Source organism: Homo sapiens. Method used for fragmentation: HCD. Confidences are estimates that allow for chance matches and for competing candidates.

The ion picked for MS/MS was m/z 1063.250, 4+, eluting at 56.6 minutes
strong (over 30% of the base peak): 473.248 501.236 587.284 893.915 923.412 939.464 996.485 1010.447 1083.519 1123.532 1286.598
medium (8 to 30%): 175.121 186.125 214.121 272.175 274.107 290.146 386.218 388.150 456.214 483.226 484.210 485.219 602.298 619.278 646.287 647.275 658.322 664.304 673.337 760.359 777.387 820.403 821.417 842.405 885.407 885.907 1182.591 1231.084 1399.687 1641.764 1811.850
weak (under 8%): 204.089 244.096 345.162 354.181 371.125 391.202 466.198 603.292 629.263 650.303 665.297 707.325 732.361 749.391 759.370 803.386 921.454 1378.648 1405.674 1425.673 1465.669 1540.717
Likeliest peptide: (ac)-M(ox)SAFDPLKNQDEINKNVMSAFGLTDDQVSGPPSAPAEDR
Match probability: 0.60
Not ruled out: (ac)-MSAFDPLKNQDEINKNVM(ox)SAFGLTDDQVSGPPSAPAEDR (0.30)
Positional isomers that this scan does not fully resolve.
Protein: Protein TFG (TFG, Q92734) | Residues: 165-203 | Organism: Homo sapiens | Observed mass: 4248.971 Da
Explained peaks, assuming the first:
  175.121 y1
  290.146 y2
  587.284 y5
  658.322 y6
  842.405 y8
  939.464 y9
  996.485 y10
  1083.519 y11
  1182.591 y12
  1425.673 y14
  1540.717 y15
  1641.764 y16
  1811.850 y18
  1231.084 y24 2+
  921.454 y9-H2O
  1399.687 y27-H2O 2+
  345.162 internal-NVM
  473.248 internal-FDPL